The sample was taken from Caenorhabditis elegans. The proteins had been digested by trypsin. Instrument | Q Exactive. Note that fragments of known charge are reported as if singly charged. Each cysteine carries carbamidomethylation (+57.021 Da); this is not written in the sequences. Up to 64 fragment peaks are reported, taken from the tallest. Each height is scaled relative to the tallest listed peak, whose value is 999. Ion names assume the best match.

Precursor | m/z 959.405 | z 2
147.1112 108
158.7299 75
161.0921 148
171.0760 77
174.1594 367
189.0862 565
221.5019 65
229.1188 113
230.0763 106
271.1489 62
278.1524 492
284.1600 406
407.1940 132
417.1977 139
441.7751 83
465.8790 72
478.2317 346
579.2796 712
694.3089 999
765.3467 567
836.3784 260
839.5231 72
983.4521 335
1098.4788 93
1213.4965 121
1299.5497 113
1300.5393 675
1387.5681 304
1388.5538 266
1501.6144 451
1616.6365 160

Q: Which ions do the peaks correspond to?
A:
m/z 147.1112: y1
m/z 278.1524: y2
m/z 407.1940: y3
m/z 478.2317: y4
m/z 579.2796: y5
m/z 694.3089: y6
m/z 765.3467: y7
m/z 836.3784: y8
m/z 983.4521: y9
m/z 1098.4788: y10
m/z 1213.4965: y11
m/z 1300.5393: y12
m/z 1387.5681: y13
m/z 1501.6144: y14
m/z 1616.6365: y15
m/z 189.0862: b2
m/z 417.1977: b4
m/z 171.0760: b2-18
m/z 284.1600: b3-18
m/z 161.0921: a2
m/z 229.1188: ID internal
m/z 230.0763: DN internal

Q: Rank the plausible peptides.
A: TSIDNSSDDFAAN[Deamidated]TAEMK (99%)

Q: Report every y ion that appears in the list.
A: y1, y2, y3, y4, y5, y6, y7, y8, y9, y10, y11, y12, y13, y14 and y15.